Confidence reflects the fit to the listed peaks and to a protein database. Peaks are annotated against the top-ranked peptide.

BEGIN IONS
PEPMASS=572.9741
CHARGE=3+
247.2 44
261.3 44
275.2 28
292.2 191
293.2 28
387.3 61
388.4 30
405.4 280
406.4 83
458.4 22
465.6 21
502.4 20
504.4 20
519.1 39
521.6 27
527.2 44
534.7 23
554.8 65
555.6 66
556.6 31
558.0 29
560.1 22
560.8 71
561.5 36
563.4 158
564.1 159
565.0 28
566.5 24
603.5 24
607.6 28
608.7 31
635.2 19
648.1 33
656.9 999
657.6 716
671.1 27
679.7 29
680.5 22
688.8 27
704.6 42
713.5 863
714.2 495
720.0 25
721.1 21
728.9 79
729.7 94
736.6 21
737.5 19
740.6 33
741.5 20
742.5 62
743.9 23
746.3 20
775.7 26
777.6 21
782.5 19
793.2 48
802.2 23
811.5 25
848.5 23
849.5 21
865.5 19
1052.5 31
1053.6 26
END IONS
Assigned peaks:
261.3: y3
603.5: y6
740.6: y7
811.5: y8
1052.5: y11
656.9: y13²⁺
713.5: y14²⁺
292.2: b2
405.4: b3
502.4: b4
558.0: b10²⁺
607.6: b11²⁺
387.3: b3-H2O
741.5: y7 isotope
1053.6: y11 isotope
Peptide: YKIPYGAIAHVQDGGK
Reliability: 0.99
Calculated monoisotopic mass: 1715.8995 Da
Intensity explained: 47%
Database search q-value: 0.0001
Neutral mass: 1715.900 Da
Order not shown by the fragments: Y1-K2, G6-I8, Q12-D13, G14-K16

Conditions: Species listed for the study: Bathymodiolus thermophilus and Bathymodiolus azoricus. Sample details: material: gill tissue. The digesting enzyme was trypsin. Fragment m/z values are accurate only to about 0.5.